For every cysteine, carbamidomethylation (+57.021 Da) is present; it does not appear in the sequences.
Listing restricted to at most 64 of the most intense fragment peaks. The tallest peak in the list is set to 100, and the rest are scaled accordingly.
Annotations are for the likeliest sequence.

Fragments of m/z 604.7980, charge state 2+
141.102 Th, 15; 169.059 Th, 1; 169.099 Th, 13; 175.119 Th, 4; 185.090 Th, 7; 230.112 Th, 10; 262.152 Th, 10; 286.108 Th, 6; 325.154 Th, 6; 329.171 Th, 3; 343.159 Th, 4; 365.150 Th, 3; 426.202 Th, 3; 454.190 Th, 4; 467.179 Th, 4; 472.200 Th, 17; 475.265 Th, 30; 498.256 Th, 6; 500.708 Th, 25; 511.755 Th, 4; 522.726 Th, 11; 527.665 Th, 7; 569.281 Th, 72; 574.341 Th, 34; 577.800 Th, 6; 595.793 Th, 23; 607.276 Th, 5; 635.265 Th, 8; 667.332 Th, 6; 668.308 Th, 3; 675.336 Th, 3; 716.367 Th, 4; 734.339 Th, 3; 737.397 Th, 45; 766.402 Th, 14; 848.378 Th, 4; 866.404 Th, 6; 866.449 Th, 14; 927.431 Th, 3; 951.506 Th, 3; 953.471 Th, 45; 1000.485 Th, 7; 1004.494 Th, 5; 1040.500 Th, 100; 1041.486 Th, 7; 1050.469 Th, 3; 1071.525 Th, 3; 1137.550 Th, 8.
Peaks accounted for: 175.12 = y1 +R, 262.15 = y2 +S, 475.27 = y4 +NV, 574.34 = y5 +V, 737.40 = y6 +Y, 866.45 = y7 +E, 953.47 = y8 +S, 1040.50 = y9 +S, 1137.55 = y10 +P, 569.28 = y10(2+), 169.10 = b2 +AP, 343.16 = b4 +SS, 472.20 = b5 +E, 635.27 = b6 +Y, 734.34 = b7 +V, 848.38 = b8 +N, 511.76 = y9-H2O(2+), 325.15 = b4-H2O, 454.19 = b5-H2O, 141.10 = a2, 607.28 = a6, 595.79 = precursor-H2O(2+), 185.09 = int. PS, 467.18 = int. SSEY
Assignment: APSSEYVNVSR (99%)
Modified residues: none | Precursor error: -1.5 ppm | Matched intensity: 77% | Backbone bonds with an ion: 10 of 10 | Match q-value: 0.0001 | Species: Actinidia chinensis | Neutral mass: 1207.581 Da | Order taken from the database: none

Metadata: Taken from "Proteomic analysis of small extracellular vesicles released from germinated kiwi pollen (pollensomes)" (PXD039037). The sample was taken from Actinidia chinensis. Digestion was done with trypsin. Source instrument: TripleTOF 6600.